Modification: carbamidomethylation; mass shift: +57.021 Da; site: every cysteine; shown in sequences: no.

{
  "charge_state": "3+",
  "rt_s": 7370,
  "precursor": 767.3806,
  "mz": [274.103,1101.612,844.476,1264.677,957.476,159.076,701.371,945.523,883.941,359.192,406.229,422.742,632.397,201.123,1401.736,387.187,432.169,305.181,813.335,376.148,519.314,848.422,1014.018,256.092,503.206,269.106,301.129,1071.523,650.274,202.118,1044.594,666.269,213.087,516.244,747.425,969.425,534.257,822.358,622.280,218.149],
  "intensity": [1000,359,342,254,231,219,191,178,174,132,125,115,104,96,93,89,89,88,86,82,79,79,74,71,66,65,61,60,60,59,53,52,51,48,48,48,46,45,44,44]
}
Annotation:
218.15: y2 +AK
305.18: y3 +S
406.23: y4 +T
519.31: y5 +L
632.40: y6 +I
747.43: y7 +D
844.48: y8 +P
422.74: y8^2
945.52: y9 +T
1044.59: y10 +V
1101.61: y11 +G
1264.68: y12 +Y
1401.74: y13 +H
701.37: y13^2
848.42: y15^2 +YM
883.94: y16^2 +A
957.48: y17^2 +F
1014.02: y18^2 +L
1071.52: y19^2 +D
159.08: b2 +TG
274.10: b3 +D
387.19: b4 +L
534.26: b5 +F
201.12: y2-NH3
256.09: b3-H2O
516.24: b5-H2O
359.19: a4
213.09: internal PD
269.11: internal MH
301.13: internal HY
432.17: internal YMH
503.21: internal AYMH
Peptide: TGDLFAYMHYGVTPDILTSAK
Confidence in the match: 0.99
Runners-up: -
Chemical formula: C105H158N24O32S; Calculated monoisotopic mass: 2299.1195 Da; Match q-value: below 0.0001; Protein match: Acetylornithine/succinyldiaminopimelate aminotransferase (argD, Q8X4S6); Protein positions: 235-255; Precursor neutral mass: 2299.120 Da; Residues the ladder does not order: T1-G2, Y7-M8, A20-K21

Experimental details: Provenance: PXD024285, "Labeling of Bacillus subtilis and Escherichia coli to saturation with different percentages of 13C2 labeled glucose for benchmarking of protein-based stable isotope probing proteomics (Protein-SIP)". Organisms in this study: Escherichia coli and Bacillus subtilis subsp. subtilis 6051-HGW. Sample details: strain: K12; material: cells; medium: M9 minimal medium with glucose; treatment: glucose-2-13C labeling; dose: 0% 13C2 glucose (natural abundance). Enzyme used for proteolysis: trypsin. Run on Q Exactive Plus, fragmented with HCD.